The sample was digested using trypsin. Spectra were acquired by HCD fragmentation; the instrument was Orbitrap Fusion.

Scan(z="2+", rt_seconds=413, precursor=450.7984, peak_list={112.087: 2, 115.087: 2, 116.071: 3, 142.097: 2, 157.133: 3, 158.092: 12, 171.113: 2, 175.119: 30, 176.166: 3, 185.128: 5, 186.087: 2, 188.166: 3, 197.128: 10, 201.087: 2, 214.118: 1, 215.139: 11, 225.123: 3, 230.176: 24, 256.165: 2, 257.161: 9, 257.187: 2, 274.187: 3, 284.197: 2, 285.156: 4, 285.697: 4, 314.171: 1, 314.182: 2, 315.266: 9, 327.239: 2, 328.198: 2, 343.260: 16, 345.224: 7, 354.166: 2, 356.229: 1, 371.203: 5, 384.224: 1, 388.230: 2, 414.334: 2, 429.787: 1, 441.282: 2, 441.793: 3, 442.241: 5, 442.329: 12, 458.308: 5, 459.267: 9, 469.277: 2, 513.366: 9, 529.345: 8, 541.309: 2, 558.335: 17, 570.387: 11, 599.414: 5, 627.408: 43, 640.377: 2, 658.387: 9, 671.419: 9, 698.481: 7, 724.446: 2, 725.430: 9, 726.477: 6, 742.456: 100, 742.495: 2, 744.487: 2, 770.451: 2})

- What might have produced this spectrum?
  [TMT6plex]-LVAGGVR
Match confidence: 98%

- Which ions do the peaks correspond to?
  immonium R-NH3 = 112.087, y1-NH3 = 158.092, int VA = 171.113, y1 = 175.119, int AGG = 186.087, int GGV = 214.118, y2-NH3 = 257.161, y2 = 274.187, int VAGG = 285.156, y3-NH3 = 314.182, a1 = 315.266, b1 = 343.260, y4-NH3 = 371.203, y4 = 388.230, a2 = 414.334, precursor-H2O^2 = 441.793, y5-NH3 = 442.241, b2 = 442.329, y5 = 459.267, b3 = 513.366, y6-NH3 = 541.309, y6 = 558.335, b4 = 570.387, a5 = 599.414, b5 = 627.408, a6 = 698.481, b6 = 726.477

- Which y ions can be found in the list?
  y1, y2, y4, y5 and y6.

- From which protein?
  KHG/KDPG aldolase (eda, P0A957), residues 36 to 42.